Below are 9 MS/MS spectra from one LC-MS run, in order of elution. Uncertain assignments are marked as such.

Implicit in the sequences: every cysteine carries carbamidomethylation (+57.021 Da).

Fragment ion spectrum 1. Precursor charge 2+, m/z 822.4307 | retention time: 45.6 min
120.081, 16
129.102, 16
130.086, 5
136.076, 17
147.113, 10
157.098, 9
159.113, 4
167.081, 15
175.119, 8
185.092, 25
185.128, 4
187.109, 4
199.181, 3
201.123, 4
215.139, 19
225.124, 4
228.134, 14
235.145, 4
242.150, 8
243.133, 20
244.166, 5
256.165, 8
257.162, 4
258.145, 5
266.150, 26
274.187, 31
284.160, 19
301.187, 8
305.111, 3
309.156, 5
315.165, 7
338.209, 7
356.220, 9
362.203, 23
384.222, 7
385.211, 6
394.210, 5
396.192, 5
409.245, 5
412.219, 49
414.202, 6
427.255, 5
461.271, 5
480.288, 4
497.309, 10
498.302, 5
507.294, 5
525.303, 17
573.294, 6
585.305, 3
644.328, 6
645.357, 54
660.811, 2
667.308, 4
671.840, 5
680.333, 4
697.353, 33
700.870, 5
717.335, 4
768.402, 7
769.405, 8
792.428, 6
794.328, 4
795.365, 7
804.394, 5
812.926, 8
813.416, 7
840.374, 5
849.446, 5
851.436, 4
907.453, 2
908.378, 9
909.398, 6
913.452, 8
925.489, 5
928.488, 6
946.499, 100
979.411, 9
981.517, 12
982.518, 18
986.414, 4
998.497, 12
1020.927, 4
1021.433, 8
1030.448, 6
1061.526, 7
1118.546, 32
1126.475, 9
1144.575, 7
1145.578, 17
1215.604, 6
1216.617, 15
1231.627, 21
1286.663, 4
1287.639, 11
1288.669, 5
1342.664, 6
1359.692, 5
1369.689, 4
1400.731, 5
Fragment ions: 175.119 (y1 +R), 274.187 (y2 +V), 768.402 (y6), 981.517 (y9 +GGV), 1144.575 (y10 +Y), 1215.604 (y11 +A), 1286.663 (y12 +A), 243.133 (b2 +EI), 356.220 (b3 +L), 427.255 (b4 +A), 498.302 (b5 +A), 257.162 (y2-NH3), 849.446 (y7-H2O), 907.453 (y8-NH3), 225.124 (b2-H2O), 338.209 (b3-H2O), 409.245 (b4-H2O), 480.288 (b5-H2O), 215.139 (a2), 812.926 (parent-NH3++), 136.076 (imm Y), 769.405 (y6 iso1), 982.518 (y9 iso1), 1145.578 (y10 iso1), 1216.617 (y11 iso1)
Best hit: EILAAYGGVHLEDVR with an M+2 precursor - 90%

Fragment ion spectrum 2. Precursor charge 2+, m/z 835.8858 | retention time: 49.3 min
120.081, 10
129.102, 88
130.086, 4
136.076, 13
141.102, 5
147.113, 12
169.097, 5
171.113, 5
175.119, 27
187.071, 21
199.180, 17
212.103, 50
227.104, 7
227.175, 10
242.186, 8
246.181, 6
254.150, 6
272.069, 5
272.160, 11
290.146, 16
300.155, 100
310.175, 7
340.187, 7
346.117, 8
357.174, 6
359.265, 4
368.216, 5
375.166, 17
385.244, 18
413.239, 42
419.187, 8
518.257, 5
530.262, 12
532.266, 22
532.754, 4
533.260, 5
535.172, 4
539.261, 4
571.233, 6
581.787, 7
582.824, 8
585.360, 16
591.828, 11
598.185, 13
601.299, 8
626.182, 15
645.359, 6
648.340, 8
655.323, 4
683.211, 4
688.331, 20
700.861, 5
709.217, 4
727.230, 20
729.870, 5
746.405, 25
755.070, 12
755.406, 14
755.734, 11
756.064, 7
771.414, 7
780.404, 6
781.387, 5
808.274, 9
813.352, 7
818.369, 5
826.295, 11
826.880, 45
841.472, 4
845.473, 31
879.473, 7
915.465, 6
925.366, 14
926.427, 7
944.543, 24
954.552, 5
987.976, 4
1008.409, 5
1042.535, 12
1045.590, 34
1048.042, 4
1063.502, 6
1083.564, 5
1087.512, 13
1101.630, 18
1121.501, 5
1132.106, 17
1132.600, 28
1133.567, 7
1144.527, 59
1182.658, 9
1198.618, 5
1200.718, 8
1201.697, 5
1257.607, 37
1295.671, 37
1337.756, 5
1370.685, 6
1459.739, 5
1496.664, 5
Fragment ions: 175.119 (y1 +R), 290.146 (y2 +D), 419.187 (y3 +E), 645.359 (y5 +IL), 746.405 (y6 +T), 845.473 (y7 +V), 944.543 (y8 +V), 1045.590 (y9 +T), 1182.658 (y10 +H), 591.828 (y10++), 272.069 (b2 +CQ[Ammonia-loss]), 626.182 (b5 +GCH), 727.230 (b6 +T), 826.295 (b7 +V), 925.366 (b8 +V), 1496.664 (b13), 582.824 (y10-H2O++), 709.217 (b6-H2O), 1008.409 (b9-H2O), 598.185 (a5), 826.880 (parent-H2O++)
Best hit: CQ[Ammonia-loss]GCHTVVTILEDR - 75%

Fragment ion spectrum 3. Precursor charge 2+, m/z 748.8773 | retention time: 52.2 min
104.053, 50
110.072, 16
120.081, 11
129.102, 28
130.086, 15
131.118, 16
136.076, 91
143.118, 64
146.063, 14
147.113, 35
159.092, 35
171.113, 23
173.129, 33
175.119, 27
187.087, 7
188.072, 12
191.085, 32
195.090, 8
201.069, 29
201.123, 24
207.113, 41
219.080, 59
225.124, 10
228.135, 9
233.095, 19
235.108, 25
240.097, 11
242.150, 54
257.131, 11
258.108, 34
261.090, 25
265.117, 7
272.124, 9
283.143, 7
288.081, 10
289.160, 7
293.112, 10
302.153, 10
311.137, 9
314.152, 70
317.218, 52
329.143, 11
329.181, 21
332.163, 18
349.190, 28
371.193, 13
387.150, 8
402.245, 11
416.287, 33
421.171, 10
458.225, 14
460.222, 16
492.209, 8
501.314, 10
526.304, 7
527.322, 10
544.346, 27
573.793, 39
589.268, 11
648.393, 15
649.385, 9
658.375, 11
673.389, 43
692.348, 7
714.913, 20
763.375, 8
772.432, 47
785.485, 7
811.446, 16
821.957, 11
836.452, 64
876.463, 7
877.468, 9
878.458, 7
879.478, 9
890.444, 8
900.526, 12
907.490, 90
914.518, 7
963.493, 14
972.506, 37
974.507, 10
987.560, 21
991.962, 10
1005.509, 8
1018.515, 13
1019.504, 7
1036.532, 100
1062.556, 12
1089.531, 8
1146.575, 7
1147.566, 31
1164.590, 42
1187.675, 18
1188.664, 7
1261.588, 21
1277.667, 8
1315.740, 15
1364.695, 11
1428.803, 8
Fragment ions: 147.113 (y1 +K), 317.218 (y3 +GI), 416.287 (y4 +V), 544.346 (y5 +Q), 673.389 (y6 +E), 836.452 (y7 +Y), 907.490 (y8 +A), 1036.532 (y9 +E), 1164.590 (y10 +Q), 1277.667 (y11 +L), 1364.695 (y12 +S), 219.080 (b2 +MS), 332.163 (b3 +L), 460.222 (b4 +Q), 589.268 (b5 +E), 129.102 (y1-H2O), 130.086 (y1-NH3), 527.322 (y5-NH3), 1018.515 (y9-H2O), 1019.504 (y9-NH3), 1146.575 (y10-H2O), 1147.566 (y10-NH3), 573.793 (y10-H2O++), 201.069 (b2-H2O), 314.152 (b3-H2O), 191.085 (a2), 143.118 (int(GI-CO)), 171.113 (int(GI)), 173.129 (int(SL-CO)), 201.123 (int(SL)), 207.113 (int(AY-CO)), 228.135 (int(QV)), 235.108 (int(AY)), 240.097 (int(QE-H2O)), 242.150 (int(LQ)), 258.108 (int(QE)), 265.117 (int(YE-CO)), 293.112 (int(YE)), 311.137 (int(QEA-H2O)), 329.143 (int(QEA)), 329.181 (int(SLQ)), 371.193 (int(LQE)), 421.171 (int(YEQ)), 458.225 (int(SLQE)), 492.209 (int(QEAY)), 104.053 (imm M), 136.076 (imm Y)
Best hit: MSLQEAYEQVGIK with an M+1 precursor - 99%

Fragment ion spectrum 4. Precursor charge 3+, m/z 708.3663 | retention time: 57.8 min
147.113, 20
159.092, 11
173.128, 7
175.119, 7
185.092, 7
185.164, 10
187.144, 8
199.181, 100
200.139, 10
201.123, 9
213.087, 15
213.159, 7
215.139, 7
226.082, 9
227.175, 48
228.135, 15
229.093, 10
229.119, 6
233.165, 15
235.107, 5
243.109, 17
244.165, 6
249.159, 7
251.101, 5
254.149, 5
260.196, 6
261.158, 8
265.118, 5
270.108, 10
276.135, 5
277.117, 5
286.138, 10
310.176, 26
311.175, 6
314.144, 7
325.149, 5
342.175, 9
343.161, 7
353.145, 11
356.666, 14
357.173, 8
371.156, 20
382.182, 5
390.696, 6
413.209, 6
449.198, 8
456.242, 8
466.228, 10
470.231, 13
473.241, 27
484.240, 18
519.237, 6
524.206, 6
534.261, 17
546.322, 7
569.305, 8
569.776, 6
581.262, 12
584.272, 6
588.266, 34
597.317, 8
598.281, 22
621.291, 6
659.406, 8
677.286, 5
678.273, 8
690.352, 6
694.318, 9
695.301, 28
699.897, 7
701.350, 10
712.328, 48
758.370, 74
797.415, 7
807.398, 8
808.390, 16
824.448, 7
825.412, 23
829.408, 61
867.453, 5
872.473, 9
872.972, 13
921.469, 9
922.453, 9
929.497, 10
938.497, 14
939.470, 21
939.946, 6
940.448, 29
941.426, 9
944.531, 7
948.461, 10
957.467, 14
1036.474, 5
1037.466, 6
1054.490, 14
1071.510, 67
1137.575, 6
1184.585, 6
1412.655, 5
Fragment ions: 147.113 (y1 +K), 310.176 (y2 +Y), 473.241 (y3 +Y), 588.266 (y4 +D), 701.350 (y5 +I), 758.370 (y6 +G), 829.408 (y7 +A), 957.467 (y8 +Q), 1071.510 (y9 +N), 1184.585 (y10 +I), 948.461 (y17++), 227.175 (b2 +IL), 824.448 (b8), 938.497 (b9 +N), 342.175 (y5-H2O++), 940.448 (y8-NH3), 470.231 (y8-H2O++), 1054.490 (y9-NH3), 939.946 (y17-NH3++), 921.469 (b9-NH3), 199.181 (a2), 185.092 (int(PD-CO)), 187.144 (int(TL-CO)), 200.139 (int(LN-CO)), 201.123 (int(ID-CO)), 213.087 (int(PD)), 215.139 (int(TL)), 228.135 (int(LN)), 229.093 (int(NN)), 229.119 (int(ID)), 243.109 (int(NQ)), 270.108 (int(PDG)), 286.138 (int(GID)), 314.144 (int(NQA)), 371.156 (int(PDGT)), 484.240 (int(PDGTL)), 598.281 (int(PDGTLN))
Best hit: ILPDGTLNNINQAGIDYYK with an M+1 precursor - 99%

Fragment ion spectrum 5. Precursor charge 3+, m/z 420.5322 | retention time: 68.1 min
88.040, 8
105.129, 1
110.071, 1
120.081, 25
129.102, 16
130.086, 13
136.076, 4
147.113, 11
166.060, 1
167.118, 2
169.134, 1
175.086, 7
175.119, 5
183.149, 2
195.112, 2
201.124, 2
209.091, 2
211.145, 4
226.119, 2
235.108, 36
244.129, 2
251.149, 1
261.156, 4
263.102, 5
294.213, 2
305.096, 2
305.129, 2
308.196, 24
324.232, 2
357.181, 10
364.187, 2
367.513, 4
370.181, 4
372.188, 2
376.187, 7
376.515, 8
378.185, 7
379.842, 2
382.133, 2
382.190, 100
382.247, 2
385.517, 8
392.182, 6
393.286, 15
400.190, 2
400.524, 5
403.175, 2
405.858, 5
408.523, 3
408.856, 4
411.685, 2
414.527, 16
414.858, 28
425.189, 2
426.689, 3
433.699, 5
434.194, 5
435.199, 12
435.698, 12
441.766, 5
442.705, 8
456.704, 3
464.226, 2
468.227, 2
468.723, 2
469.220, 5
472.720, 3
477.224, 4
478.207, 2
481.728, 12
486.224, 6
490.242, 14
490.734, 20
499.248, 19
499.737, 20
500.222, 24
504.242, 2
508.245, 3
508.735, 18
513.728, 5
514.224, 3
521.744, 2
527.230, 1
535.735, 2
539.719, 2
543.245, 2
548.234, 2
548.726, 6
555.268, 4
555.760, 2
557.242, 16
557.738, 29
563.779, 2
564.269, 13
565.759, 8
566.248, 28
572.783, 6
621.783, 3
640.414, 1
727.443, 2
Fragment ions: 147.113 (y1 +K), 261.156 (y2 +N), 392.182 (y6++), 442.705 (y7++ +T), 499.248 (y8++ +I), 572.783 (y9++ +F), 382.190 (y9+++), 263.102 (b2 +DF), 376.187 (b3 +I), 129.102 (y1-H2O), 130.086 (y1-NH3), 244.129 (y2-NH3), 372.188 (y3-H2O), 433.699 (y7-H2O++), 434.194 (y7-NH3++), 490.242 (y8-H2O++), 490.734 (y8-NH3++), 563.779 (y9-H2O++), 564.269 (y9-NH3++), 88.040 (a1), 235.108 (a2), 414.527 (parent-H2O+++), 414.858 (parent-NH3+++), 120.081 (imm F)
Best hit: DFITILEENK plus a calcium ion in place of two protons (+37.947 Da), site not determined - 90%

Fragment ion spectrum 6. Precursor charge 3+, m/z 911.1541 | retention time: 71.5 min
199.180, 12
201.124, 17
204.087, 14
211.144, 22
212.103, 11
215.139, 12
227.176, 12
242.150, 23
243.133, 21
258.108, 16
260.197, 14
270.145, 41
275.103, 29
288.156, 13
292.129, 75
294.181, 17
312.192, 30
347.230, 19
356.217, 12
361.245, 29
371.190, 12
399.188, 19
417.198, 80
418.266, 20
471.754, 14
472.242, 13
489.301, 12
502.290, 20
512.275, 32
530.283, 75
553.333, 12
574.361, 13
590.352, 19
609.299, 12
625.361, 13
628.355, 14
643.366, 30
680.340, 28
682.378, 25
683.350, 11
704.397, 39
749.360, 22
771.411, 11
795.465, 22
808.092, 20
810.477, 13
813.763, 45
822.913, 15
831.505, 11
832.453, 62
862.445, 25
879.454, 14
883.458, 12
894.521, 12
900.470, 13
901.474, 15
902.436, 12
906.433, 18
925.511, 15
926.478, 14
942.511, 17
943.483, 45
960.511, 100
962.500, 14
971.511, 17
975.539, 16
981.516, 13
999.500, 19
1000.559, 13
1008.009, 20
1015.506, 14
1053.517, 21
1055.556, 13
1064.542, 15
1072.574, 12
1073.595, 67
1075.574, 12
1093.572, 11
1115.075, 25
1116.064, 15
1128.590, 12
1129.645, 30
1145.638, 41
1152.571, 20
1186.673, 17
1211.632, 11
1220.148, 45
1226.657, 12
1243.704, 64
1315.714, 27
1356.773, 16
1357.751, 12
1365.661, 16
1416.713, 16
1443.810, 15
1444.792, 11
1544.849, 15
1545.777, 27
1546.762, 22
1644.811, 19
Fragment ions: 260.197 (y2 +IK), 361.245 (y3 +T), 489.301 (y4 +Q), 590.352 (y5 +T), 704.397 (y6 +N), 832.453 (y7 +Q), 960.511 (y8 +Q), 1073.595 (y9 +I), 1186.673 (y10 +L), 1243.704 (y11 +G), 1356.773 (y12 +L), 1443.810 (y13 +S), 1544.849 (y14 +T), 288.156 (b3 +SSI), 417.198 (b4 +E), 530.283 (b5 +I), 643.366 (b6 +I), 900.470 (b8 +QE), 943.483 (y8-NH3), 471.754 (y8-H2O++), 472.242 (y8-NH3++), 971.511 (y18-H2O++), 270.145 (b3-H2O), 399.188 (b4-H2O), 512.275 (b5-H2O), 625.361 (b6-H2O), 502.290 (a5), 199.180 (int(II-CO)), 201.124 (int(SI)), 215.139 (int(TI)), 227.176 (int(II)), 242.150 (int(IQ)), 243.133 (int(IE)), 258.108 (int(QE)), 356.217 (int(IEI)), 371.190 (int(IQE)), 901.474 (b8 iso1)
Best hit: SSIEIIQEGTQTSLGLIQQNTQTIK with an M+1 precursor - 95%

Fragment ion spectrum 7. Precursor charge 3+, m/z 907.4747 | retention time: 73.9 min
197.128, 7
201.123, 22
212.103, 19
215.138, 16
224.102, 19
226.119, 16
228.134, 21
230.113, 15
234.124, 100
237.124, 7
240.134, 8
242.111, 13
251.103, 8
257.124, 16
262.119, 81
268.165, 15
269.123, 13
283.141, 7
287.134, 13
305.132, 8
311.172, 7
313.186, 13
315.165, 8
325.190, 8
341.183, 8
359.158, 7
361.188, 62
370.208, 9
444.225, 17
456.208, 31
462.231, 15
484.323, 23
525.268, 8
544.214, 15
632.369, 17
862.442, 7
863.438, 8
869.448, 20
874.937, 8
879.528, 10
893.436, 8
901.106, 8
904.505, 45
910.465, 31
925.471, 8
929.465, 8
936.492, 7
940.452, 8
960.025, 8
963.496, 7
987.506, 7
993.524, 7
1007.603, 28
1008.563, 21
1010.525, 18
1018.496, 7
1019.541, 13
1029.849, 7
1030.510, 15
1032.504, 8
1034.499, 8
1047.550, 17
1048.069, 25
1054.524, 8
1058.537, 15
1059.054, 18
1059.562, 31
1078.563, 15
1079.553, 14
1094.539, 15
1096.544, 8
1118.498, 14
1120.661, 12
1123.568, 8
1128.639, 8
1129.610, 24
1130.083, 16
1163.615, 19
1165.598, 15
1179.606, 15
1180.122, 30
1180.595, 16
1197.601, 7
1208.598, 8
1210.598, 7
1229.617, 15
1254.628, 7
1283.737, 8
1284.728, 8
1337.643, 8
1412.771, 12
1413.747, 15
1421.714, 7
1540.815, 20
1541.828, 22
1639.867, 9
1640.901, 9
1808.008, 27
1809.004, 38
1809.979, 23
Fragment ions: 879.528 (y7), 1007.603 (y9 +GA), 1120.661 (y10 +L), 1283.737 (y11 +Y), 1412.771 (y12 +E), 1540.815 (y13 +Q), 1808.008 (y16 +PAV), 904.505 (y16++), 1019.541 (y18++ +TQ[Deamidated]), 1048.069 (y19++ +G), 1129.610 (y20++ +Y), 1180.122 (y21++ +T), 262.119 (b2 +NF), 361.188 (b3 +V), 462.231 (b4 +T), 960.025 (y17-H2O++), 1010.525 (y18-H2O++), 444.225 (b4-H2O), 234.124 (a2), 268.165 (int(PAV)), 525.268 (int(PAVQE)), 1541.828 (y13 iso1), 1809.004 (y16 iso1)
Best hit: NFVTYGTQ[Deamidated]PAVQEYLGAYLQSLKK with an M+1 precursor - 45%; alternatively NFVTYGTQPAVQEYLGAYLQSLKK with an M+2 precursor - 35%; alternatively NFVTYGTQPAVQ[Deamidated]EYLGAYLQSLKK with an M+1 precursor - 10%
The extra dalton could be deamidation or an isotope peak.

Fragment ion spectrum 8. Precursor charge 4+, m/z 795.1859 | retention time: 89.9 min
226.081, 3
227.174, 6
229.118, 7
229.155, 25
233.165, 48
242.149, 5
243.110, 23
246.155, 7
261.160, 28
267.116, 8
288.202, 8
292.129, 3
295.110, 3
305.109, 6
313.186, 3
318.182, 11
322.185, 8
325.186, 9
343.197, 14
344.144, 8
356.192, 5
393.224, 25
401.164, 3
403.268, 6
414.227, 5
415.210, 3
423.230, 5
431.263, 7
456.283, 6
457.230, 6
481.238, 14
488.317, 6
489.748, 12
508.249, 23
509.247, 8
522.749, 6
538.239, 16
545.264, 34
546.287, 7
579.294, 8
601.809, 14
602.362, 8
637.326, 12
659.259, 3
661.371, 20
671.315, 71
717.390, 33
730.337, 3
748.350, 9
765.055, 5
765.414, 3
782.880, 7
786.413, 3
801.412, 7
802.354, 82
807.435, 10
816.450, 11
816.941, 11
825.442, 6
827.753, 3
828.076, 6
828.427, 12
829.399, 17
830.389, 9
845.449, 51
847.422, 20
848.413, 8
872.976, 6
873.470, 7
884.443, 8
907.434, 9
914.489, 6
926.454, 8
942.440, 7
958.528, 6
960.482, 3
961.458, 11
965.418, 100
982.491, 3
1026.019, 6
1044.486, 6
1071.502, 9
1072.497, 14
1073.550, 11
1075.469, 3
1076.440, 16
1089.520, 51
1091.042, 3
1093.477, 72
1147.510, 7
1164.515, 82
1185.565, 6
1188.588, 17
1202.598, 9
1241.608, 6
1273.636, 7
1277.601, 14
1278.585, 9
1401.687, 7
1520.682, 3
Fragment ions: 288.202 (y2 +LR), 488.317 (y4 +SI), 602.362 (y5 +N), 717.390 (y6 +D), 845.449 (y7 +Q), 423.230 (y7++), 958.528 (y8 +I), 1073.550 (y9 +D), 1188.588 (y10 +D), 343.197 (b3 +LTQ), 456.283 (b4 +I), 825.442 (b15++), 828.427 (y7-NH3), 414.227 (y7-H2O++), 325.186 (b3-H2O), 816.450 (b15-H2O++), 816.941 (b15-NH3++), 872.976 (b16-H2O++), 873.470 (b16-NH3++)
Best hit: LTQISDIVQILHNSSLLIDDIQDNSILR with an M+1 precursor - 90%

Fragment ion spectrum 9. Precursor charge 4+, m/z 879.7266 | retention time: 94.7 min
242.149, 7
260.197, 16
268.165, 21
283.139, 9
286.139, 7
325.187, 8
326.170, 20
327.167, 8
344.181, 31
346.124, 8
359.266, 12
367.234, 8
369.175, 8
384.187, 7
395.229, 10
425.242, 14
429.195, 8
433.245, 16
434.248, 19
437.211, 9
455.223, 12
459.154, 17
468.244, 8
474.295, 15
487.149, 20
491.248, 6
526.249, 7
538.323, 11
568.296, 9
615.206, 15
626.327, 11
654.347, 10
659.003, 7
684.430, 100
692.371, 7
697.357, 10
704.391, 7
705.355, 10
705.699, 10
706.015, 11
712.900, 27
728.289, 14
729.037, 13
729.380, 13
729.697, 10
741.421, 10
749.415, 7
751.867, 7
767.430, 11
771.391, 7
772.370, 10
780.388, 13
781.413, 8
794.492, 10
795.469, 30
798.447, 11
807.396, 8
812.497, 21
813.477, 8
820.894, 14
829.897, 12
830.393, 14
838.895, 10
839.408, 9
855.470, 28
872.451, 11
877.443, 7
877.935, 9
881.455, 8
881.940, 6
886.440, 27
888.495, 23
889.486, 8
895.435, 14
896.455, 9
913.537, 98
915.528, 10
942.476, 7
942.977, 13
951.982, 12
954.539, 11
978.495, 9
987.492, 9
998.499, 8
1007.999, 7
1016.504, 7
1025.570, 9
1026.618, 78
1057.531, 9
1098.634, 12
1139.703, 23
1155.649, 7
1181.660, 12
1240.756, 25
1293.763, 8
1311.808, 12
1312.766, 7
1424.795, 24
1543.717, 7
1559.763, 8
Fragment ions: 260.197 (y2 +LK), 359.266 (y3 +V), 474.295 (y4 +D), 684.430 (y6 +PL), 812.497 (y7 +Q), 913.537 (y8 +T), 1026.618 (y9 +L), 1139.703 (y10 +L), 1240.756 (y11 +T), 344.181 (b3 +TEI), 491.248 (b4 +F), 751.867 (b13++), 838.895 (b15++ +SS), 895.435 (b16++ +L), 951.982 (b17++ +I), 987.492 (b18++ +A), 795.469 (y7-NH3), 1293.763 (y12-H2O), 326.170 (b3-H2O), 829.897 (b15-H2O++), 830.393 (b15-NH3++), 886.440 (b16-H2O++), 942.977 (b17-H2O++), 978.495 (b18-H2O++), 1057.531 (b20-H2O++), 242.149 (int(IAG)), 327.167 (int(TQP)), 425.242 (int(PLDV)), 538.323 (int(PLDVL))
Best hit: TEIFNDNLGTHFLSSLIAGTAATLLTQPLDVLK with an M+2 precursor - 99%

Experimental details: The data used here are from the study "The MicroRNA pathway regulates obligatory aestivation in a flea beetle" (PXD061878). Sampled organism(s): Psylliodes chrysocephalus. Experimental condition: material: whole body, adult females (pool of 4). For digestion, trypsin was used. MS2 spectra: HCD, acquired on Q Exactive.